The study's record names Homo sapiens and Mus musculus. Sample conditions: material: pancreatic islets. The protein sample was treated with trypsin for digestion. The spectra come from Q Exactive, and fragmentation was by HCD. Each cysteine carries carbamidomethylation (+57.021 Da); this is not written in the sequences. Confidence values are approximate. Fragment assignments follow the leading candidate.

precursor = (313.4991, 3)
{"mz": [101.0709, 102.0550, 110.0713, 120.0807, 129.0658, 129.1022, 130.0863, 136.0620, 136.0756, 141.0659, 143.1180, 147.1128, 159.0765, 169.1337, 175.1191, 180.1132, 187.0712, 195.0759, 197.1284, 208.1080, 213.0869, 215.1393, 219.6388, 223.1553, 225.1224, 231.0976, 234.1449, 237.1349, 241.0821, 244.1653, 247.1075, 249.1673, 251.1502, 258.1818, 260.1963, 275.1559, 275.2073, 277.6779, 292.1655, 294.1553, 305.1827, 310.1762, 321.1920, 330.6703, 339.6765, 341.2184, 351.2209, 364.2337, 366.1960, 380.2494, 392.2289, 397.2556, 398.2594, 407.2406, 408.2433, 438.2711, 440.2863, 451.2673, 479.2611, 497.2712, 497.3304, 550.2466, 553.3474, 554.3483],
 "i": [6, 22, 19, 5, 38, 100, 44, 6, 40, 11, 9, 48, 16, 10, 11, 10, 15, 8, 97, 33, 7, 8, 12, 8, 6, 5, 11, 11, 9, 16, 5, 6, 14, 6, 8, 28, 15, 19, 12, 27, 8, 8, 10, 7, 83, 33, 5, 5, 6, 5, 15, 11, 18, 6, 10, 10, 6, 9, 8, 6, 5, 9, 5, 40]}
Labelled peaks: y(1)+ +K (147.11), y(2)+ +K (275.21), y(3)+ +Y (438.27), y(3)++ (219.64), y(1)-H2O+ (129.10), y(1)-NH3+ (130.09), y(2)-NH3+ (258.18), y(4)-H2O++ (275.16), y(5)-H2O++ (339.68), b(2)-H2O+ (225.12), a(1)+ (102.06), a(2)+ (215.14), internal-EEYK (550.25), Y immonium (136.08)
Matches: {"EIEEYKK": "moderate"}